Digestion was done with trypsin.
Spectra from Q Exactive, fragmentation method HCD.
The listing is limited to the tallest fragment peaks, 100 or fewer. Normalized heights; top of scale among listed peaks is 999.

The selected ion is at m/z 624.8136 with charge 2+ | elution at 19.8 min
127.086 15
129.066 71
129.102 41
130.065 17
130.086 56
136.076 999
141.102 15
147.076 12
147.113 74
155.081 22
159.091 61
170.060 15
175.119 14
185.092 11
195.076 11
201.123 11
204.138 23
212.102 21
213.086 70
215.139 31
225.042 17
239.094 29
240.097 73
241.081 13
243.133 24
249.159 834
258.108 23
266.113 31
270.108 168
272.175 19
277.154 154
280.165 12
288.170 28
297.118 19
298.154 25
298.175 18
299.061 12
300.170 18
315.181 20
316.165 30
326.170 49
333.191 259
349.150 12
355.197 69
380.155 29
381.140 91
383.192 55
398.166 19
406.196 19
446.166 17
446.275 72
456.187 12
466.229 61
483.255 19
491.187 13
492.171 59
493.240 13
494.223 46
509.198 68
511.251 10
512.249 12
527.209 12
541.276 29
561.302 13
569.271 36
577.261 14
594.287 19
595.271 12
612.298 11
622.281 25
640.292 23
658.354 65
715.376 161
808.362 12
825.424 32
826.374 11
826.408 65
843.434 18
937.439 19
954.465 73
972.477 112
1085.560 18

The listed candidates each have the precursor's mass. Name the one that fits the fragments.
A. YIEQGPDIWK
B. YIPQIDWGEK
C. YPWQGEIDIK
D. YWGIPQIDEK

Answer: A, YIEQGPDIWK. Matching the b and y ions to the spectrum gives 11 for A, 4 for B, 2 for C and 2 for D.

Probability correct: 99%
Peak identities:
147.11 y1+ +K
333.19 y2+ +W
446.28 y3+ +I
561.30 y4+ +D
658.35 y5+ +P
715.38 y6+ +G
843.43 y7+ +Q
972.48 y8+ +E
1085.56 y9+ +I
277.15 b2+ +YI
406.20 b3+ +E
129.10 y1-H2O+
130.09 y1-NH3+
315.18 y2-H2O+
316.17 y2-NH3+
825.42 y7-H2O+
826.41 y7-NH3+
954.47 y8-H2O+
249.16 a2+
127.09 int. GP-CO
155.08 int. GP
185.09 int. PD-CO
213.09 int. PD
215.14 int. IE-CO
240.10 int. EQ-H2O
243.13 int. IE
258.11 int. EQ
270.11 int. GPD
272.18 int. IW-CO
300.17 int. IW
326.17 int. PDI
383.19 int. GPDI
398.17 int. QGPD
512.25 int. PDIW
136.08 imm Y
159.09 imm W